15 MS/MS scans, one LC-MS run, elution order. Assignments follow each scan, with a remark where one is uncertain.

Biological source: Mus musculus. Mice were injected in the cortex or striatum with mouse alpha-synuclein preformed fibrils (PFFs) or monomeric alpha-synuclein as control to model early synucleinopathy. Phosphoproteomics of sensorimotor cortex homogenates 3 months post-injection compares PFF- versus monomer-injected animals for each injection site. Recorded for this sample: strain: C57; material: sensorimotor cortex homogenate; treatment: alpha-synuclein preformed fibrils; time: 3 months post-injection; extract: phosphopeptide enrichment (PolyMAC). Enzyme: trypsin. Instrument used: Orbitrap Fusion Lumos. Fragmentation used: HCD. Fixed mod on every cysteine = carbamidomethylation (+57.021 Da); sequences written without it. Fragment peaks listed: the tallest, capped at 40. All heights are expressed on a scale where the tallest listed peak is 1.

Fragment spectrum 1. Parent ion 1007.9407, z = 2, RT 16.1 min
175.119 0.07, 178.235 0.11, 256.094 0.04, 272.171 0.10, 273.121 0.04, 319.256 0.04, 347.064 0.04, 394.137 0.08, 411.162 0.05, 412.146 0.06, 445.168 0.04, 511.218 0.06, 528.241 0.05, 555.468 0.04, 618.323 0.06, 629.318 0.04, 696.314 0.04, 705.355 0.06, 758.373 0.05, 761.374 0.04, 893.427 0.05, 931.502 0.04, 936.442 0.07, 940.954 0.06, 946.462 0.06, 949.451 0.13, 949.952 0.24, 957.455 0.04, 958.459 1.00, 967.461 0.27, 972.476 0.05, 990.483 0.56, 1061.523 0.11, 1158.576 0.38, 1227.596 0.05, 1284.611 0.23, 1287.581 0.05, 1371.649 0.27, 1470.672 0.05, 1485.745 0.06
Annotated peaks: 175.119 -> y1; 272.171 -> y2; 618.323 -> y6; 705.355 -> y7; 893.427 -> y9; 990.483 -> y10; 1061.523 -> y11; 1158.576 -> y12; 273.121 -> b3; 972.476 -> y10-18; 1227.596 -> y13-98; 1284.611 -> y14-98; 1371.649 -> y15-98; 256.094 -> b3-17; 528.241 -> b6-18
Top candidate: QGSSSVSGS[+79.9663]PAPSTSGTSTPR (almost certain, 98%)

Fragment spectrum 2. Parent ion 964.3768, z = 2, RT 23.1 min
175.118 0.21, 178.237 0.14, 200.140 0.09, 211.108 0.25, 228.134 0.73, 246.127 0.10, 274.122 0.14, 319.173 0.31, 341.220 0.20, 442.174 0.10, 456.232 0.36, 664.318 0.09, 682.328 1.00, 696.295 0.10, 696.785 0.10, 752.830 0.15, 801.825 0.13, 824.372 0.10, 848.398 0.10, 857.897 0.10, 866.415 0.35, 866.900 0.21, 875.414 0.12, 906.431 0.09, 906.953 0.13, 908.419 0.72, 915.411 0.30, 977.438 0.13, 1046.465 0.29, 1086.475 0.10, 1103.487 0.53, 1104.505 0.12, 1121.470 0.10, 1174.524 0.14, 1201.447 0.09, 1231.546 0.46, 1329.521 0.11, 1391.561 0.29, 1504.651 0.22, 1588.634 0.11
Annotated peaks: 175.118 -> y1; 319.173 -> y3; 456.232 -> y4; 682.328 -> y6; 908.419 -> y8; 228.134 -> b2; 341.220 -> b3; 664.318 -> y6-18; 977.438 -> y9-98; 1201.447 -> y11-98; 1329.521 -> y13-98; 801.825 -> y15-98^2; 211.108 -> b2-17; 200.140 -> a2; 246.127 -> int LC-28; 274.122 -> int LC
Top candidate: VQLCGAGS[+79.9663]S[+79.9663]PEPEHGSR (almost certain, 99%)

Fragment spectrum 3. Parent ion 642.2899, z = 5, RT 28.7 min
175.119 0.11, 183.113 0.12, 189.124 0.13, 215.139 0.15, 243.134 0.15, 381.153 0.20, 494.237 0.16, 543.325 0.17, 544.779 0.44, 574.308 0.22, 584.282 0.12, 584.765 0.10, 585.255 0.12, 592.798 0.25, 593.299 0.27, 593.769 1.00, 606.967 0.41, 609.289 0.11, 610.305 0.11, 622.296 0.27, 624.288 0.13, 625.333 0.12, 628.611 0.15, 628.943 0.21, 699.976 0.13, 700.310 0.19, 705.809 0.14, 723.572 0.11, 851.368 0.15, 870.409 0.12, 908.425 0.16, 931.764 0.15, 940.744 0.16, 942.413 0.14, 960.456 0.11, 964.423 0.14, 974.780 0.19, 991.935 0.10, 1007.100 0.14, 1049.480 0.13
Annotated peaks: 189.124 -> y2; 381.153 -> b3; 494.237 -> b4; 622.296 -> b5; 942.413 -> b16^2; 628.611 -> b16^3; 991.935 -> b17^2; 699.976 -> b18^3; 1007.100 -> b27^3; 628.943 -> b16^3 13C; 700.310 -> b18^3 13C
Top candidate: DQHLQPSKDHRTS[+79.9663]ASDVDADNNHLGAEVA (less likely, 30%); DQHLQPS[+79.9663]KDHRTSASDVDADNNHLGAEVA (less likely, 30%); DQHLQPSKDHRTSAS[+79.9663]DVDADNNHLGAEVA (less likely, 20%); DQHLQPSKDHRT[+79.9663]SASDVDADNNHLGAEVA (less likely, 15%)
Positional isomers that this scan does not fully resolve.

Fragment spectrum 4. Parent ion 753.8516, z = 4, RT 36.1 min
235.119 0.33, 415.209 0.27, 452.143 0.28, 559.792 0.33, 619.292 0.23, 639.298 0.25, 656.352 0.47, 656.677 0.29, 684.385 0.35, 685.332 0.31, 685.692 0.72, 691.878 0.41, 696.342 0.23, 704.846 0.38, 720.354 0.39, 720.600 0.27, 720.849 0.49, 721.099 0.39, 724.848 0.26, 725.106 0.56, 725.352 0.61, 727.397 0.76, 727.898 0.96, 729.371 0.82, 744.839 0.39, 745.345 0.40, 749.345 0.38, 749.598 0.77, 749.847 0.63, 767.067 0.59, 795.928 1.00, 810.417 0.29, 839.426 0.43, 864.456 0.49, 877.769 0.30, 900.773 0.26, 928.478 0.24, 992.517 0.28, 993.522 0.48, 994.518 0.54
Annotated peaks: 691.878 -> y15^2; 727.397 -> y16^2; 795.928 -> y17^2; 864.456 -> y18^2; 928.478 -> y19^2; 992.517 -> y20^2; 685.692 -> y21^3; 729.371 -> y22^3; 767.067 -> y23^3; 749.345 -> precursor-18^4; 749.598 -> precursor-17^4; 727.898 -> y16^2 13C; 749.847 -> precursor-17^4 13C
Top candidate: QSSDS[+79.9663]ELMAQQHHAASTGLASAAGPARPR (less likely, 30%); QS[+79.9663]SDSELMAQQHHAASTGLASAAGPARPR (less likely, 30%); QSS[+79.9663]DSELMAQQHHAASTGLASAAGPARPR (less likely, 30%)
Positional isomers that this scan does not fully resolve.

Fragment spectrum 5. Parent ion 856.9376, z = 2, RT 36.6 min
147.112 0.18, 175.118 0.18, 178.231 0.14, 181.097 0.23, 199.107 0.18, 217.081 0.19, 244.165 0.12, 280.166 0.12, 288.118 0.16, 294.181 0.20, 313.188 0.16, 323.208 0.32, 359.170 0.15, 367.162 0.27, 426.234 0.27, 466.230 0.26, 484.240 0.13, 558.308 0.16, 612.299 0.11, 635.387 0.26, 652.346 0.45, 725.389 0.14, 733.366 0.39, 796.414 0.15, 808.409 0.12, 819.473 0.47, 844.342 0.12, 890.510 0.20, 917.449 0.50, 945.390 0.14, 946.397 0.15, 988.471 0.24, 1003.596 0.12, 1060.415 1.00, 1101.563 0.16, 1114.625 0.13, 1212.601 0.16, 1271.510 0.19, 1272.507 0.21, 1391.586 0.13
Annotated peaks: 147.112 -> y1; 244.165 -> y2; 733.366 -> y6; 917.449 -> y8; 988.471 -> y9; 1101.563 -> y10; 484.240 -> b5; 612.299 -> b6; 725.389 -> b7; 796.414 -> b8; 313.188 -> y3-98; 635.387 -> y6-98; 819.473 -> y8-98; 890.510 -> y9-98; 1003.596 -> y10-98; 1212.601 -> y11-17; 367.162 -> b4-18; 466.230 -> b5-18; 181.097 -> int PT-18; 199.107 -> int PT; 323.208 -> int PPK; 426.234 -> int PTVQ
Top candidate: ADPTVQLAPSPPKS[+79.9663]PK (almost certain, 99%)

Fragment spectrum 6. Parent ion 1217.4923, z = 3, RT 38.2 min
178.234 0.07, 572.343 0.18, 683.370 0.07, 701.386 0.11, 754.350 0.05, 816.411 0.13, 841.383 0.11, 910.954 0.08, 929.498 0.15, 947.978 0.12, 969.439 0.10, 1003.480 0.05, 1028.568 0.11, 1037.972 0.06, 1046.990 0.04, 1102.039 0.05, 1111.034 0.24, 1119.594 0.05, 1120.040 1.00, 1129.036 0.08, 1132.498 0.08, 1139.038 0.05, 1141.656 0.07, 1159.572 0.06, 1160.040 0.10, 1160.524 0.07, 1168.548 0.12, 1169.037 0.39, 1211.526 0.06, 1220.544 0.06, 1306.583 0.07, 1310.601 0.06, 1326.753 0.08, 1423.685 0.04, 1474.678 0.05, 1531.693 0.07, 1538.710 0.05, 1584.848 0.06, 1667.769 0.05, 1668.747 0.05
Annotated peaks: 754.350 -> y7; 841.383 -> y8; 969.439 -> y9; 1132.498 -> y10; 1306.583 -> y12; 1474.678 -> y14; 1531.693 -> y15
Top candidate: QGGY[+79.9663]SSQSNYSSPGSSQSYSGPASSYQSSQGGYSR (less likely, 15%); QGGYSSQSNY[+79.9663]SSPGSSQSYSGPASSYQSSQGGYSR (less likely, 15%); QGGYSSQSNYSS[+79.9663]PGSSQSYSGPASSYQSSQGGYSR (less likely, 5%); QGGYSSQSNYSSPGSSQSY[+79.9663]SGPASSYQSSQGGYSR (less likely, 5%)
Positional isomers that this scan does not fully resolve.

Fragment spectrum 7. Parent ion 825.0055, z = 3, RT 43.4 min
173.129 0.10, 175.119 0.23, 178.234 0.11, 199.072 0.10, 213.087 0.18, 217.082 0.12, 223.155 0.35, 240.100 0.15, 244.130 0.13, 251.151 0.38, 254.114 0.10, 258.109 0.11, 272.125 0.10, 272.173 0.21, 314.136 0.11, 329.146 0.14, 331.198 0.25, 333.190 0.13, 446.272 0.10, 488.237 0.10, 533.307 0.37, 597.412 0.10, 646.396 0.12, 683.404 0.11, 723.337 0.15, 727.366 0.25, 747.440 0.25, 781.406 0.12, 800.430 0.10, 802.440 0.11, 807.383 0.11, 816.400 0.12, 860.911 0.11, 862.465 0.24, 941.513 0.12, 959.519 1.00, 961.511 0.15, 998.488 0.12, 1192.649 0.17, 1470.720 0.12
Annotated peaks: 175.119 -> y1; 333.190 -> y3; 446.272 -> y4; 533.307 -> y5; 646.396 -> y6; 747.440 -> y7; 862.465 -> y8; 959.519 -> y9; 272.125 -> b3; 941.513 -> y9-18; 254.114 -> b3-18; 244.130 -> a3; 199.072 -> int DT-18; 213.087 -> int PD; 217.082 -> int DT; 314.136 -> int PDT
Top candidate: DGVEDGDSQGDGSS[+79.9663]QPDTISIASR (about even, 40%); DGVEDGDSQGDGS[+79.9663]SQPDTISIASR (less likely, 25%); DGVEDGDS[+79.9663]QGDGSSQPDTISIASR (less likely, 25%)
Positional isomers that this scan does not fully resolve.

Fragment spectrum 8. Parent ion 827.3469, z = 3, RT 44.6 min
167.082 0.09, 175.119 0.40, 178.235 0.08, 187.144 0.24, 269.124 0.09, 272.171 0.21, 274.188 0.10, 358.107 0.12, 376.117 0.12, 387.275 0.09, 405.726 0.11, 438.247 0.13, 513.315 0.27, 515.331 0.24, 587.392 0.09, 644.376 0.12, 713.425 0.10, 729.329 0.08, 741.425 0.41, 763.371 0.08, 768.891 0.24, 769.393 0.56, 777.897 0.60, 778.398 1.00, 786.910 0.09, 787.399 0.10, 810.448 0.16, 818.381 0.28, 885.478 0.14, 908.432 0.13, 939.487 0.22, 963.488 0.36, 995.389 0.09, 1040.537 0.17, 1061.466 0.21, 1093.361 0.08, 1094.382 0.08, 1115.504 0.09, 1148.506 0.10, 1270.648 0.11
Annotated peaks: 175.119 -> y1; 274.188 -> y2; 387.275 -> y3; 515.331 -> y4; 644.376 -> y5; 741.425 -> y6; 908.432 -> y7; 810.448 -> y7-98; 405.726 -> y7-98^2; 939.487 -> y8-98; 1040.537 -> y9-98; 1115.504 -> b11-98
Top candidate: T[+79.9663]LKESDSAEGDETES[+79.9663]PEQLVR (less likely, 35%); TLKES[+79.9663]DSAEGDETES[+79.9663]PEQLVR (less likely, 35%); TLKESDS[+79.9663]AEGDETES[+79.9663]PEQLVR (less likely, 30%)
Positional isomers that this scan does not fully resolve.

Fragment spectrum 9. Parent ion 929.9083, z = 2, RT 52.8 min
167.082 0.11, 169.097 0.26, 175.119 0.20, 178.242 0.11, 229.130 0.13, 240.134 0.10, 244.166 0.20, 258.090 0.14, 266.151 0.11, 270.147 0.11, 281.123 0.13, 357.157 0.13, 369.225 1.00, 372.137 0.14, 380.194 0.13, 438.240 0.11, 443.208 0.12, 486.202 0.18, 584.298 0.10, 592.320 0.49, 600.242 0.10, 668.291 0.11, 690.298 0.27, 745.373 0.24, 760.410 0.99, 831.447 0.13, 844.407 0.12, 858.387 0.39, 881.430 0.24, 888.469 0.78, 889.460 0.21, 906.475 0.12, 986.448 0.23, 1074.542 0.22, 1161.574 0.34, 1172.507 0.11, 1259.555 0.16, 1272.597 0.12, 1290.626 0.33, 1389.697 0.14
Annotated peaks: 175.119 -> y1; 369.225 -> y3; 690.298 -> y6; 858.387 -> y8; 986.448 -> y10; 1259.555 -> y12; 372.137 -> b4; 600.242 -> b6; 438.240 -> y4-98; 592.320 -> y6-98; 760.410 -> y8-98; 831.447 -> y9-98; 888.469 -> y10-98; 1074.542 -> y11-98; 1161.574 -> y12-98; 1290.626 -> y13-98; 1389.697 -> y14-98; 169.097 -> int AP; 240.134 -> int APA; 258.090 -> int PC; 266.151 -> int PAP; 357.157 -> int PCV; 486.202 -> int PCVE
Top candidate: GGPCVESWGAPAPGS[+79.9663]PPR (highly likely, 90%)

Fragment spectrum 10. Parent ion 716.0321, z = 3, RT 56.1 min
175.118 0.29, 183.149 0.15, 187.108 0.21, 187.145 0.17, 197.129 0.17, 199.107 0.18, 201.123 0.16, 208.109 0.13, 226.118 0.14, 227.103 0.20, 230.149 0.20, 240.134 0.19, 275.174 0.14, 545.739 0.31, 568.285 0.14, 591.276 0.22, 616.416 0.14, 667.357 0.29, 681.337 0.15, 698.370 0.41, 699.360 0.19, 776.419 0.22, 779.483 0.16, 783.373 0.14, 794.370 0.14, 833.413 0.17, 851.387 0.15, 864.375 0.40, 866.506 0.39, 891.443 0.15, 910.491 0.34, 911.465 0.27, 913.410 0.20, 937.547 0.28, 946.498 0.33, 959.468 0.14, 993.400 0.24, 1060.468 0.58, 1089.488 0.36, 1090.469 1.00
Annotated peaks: 616.416 -> y5; 779.483 -> y6; 866.506 -> y7; 937.547 -> y8; 776.419 -> y14^2; 230.149 -> b2
Top candidate: TKS[+79.9663]PTPESSTIASYVTLRK (more likely than not, 70%); TKSPT[+79.9663]PESSTIASYVTLRK (less likely, 15%)
Positional isomers that this scan does not fully resolve.

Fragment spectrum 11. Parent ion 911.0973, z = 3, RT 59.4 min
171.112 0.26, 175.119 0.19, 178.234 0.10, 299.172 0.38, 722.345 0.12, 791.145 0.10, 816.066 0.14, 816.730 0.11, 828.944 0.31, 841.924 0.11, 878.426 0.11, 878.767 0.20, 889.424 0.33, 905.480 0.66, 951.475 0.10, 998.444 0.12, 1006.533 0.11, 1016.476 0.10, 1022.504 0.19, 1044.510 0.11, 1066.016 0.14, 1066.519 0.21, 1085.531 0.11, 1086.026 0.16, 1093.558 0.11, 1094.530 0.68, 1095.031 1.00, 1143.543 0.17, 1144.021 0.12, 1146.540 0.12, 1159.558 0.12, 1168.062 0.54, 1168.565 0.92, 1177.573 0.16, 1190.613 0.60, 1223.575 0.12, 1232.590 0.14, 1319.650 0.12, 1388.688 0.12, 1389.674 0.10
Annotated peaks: 175.119 -> y1; 905.480 -> y8; 1006.533 -> y9; 1093.558 -> y10; 1190.613 -> y11; 1319.650 -> y12; 171.112 -> b2; 299.172 -> b3; 1388.688 -> y13-98; 1022.504 -> y18-98^2; 1066.016 -> y19-98^2; 1094.530 -> y20-98^2; 1168.062 -> y21-98^2; 722.345 -> b13-98^2; 878.426 -> precursor-98^3; 878.767 -> precursor-98^3 13C; 1066.519 -> y19-98^2 13C; 1095.031 -> y20-98^2 13C; 1168.565 -> y21-98^2 13C
Top candidate: GLQFGSSFQRHS[+79.9663]EPSTPTQYGALR (about even, 55%); GLQFGSS[+79.9663]FQRHSEPSTPTQYGALR (about even, 40%)
Positional isomers that this scan does not fully resolve.

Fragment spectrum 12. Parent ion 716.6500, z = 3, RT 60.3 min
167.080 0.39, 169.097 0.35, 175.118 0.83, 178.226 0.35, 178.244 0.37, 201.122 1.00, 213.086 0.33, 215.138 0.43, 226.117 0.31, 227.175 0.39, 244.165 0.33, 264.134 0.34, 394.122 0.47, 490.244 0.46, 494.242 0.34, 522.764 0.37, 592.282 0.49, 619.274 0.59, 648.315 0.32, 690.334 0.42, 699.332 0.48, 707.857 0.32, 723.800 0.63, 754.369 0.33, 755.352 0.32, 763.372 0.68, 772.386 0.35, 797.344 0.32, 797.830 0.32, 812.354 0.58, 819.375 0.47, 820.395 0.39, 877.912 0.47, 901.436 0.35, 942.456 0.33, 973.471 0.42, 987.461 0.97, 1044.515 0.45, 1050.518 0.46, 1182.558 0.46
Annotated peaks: 175.118 -> y1; 690.334 -> y6; 819.375 -> y7; 1044.515 -> y9; 522.764 -> y9^2; 877.912 -> y15^2; 394.122 -> b3; 707.857 -> y13-98^2; 772.386 -> y14-98^2; 812.354 -> y14-18^2
Top candidate: DDYLETLSS[+79.9663]PKECGLGQR (about even, 40%); DDYLET[+79.9663]LSSPKECGLGQR (less likely, 25%); DDYLETLS[+79.9663]SPKECGLGQR (less likely, 20%)
Positional isomers that this scan does not fully resolve.

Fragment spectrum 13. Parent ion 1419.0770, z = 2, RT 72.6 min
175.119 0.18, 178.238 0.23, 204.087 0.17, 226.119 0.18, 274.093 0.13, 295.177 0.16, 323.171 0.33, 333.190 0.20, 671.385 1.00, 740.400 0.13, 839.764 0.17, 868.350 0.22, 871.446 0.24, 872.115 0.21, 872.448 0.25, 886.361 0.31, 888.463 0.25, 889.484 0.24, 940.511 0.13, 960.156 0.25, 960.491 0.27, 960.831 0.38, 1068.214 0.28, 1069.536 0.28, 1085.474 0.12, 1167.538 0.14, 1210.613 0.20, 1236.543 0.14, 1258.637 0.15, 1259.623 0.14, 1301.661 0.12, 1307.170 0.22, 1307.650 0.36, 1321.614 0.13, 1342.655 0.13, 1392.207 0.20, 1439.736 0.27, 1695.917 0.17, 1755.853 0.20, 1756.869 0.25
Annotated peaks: 175.119 -> y1; 333.190 -> y3; 671.385 -> y6; 1167.538 -> y10; 886.361 -> b9; 740.400 -> y7-98; 871.446 -> y8-98; 1069.536 -> y10-98; 1236.543 -> y11-98; 868.350 -> b9-18; 872.448 -> y8-98 13C
Top candidate: GPPEGSETMPYIDES[+79.9663]PTMS[+79.9663]PQLSAR (highly likely, 85%)

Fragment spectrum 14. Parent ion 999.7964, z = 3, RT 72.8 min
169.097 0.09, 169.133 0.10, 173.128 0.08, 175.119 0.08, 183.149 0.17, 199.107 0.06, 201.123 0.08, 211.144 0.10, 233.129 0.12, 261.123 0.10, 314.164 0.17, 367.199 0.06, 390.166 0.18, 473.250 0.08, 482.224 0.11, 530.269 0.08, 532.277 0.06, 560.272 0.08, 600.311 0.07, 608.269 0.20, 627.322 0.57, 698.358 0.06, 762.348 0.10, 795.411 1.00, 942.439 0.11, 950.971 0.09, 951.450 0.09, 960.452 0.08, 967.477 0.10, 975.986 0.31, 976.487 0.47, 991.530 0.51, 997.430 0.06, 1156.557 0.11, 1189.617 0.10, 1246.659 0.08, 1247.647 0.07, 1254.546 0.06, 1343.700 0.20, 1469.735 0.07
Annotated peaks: 175.119 -> y1; 473.250 -> y5; 530.269 -> y6; 627.322 -> y7; 314.164 -> y7^2; 698.358 -> y8; 795.411 -> y9; 991.530 -> y11; 1246.659 -> y14; 1343.700 -> y15; 560.272 -> b5; 975.986 -> y22-98^2; 532.277 -> a5; 169.097 -> int PA; 183.149 -> int PL-28; 199.107 -> int PT; 211.144 -> int PL; 233.129 -> int YP-28; 261.123 -> int YP; 367.199 -> int PPAT; 390.166 -> int PYE; 482.224 -> int PPATD; 976.487 -> y22-98^2 13C
Top candidate: EGYPLPYEPPATDGS[+79.9663]PGPTPVPAPGPGSGR (more likely than not, 80%); EGYPLPYEPPAT[+79.9663]DGSPGPTPVPAPGPGSGR (less likely, 5%)
Positional isomers that this scan does not fully resolve.

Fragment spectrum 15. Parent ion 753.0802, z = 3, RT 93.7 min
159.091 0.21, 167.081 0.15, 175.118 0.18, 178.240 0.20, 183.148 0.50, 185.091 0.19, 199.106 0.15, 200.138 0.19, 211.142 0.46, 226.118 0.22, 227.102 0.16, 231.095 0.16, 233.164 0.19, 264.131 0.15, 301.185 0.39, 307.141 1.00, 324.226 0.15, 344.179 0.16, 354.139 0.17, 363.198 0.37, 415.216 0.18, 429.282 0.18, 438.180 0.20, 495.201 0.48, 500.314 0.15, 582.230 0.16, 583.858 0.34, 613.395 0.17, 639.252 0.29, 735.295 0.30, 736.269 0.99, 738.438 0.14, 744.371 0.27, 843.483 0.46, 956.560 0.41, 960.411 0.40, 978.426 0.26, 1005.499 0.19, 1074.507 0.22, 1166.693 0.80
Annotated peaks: 301.185 -> y3; 429.282 -> y4; 500.314 -> y5; 613.395 -> y6; 843.483 -> y8; 956.560 -> y9; 1166.693 -> y11; 583.858 -> y11^2; 226.118 -> b2; 978.426 -> b9; 738.438 -> y14-17^2; 960.411 -> b9-18; 1074.507 -> b10-17; 324.226 -> int IPI; 344.179 -> int ITE; 415.216 -> int TELA
Top candidate: QPSIT[+79.9663]TGVNIPIITELAKPGK (about even, 40%); QPS[+79.9663]ITTGVNIPIITELAKPGK (less likely, 35%); QPSITT[+79.9663]GVNIPIITELAKPGK (less likely, 15%)
Positional isomers that this scan does not fully resolve.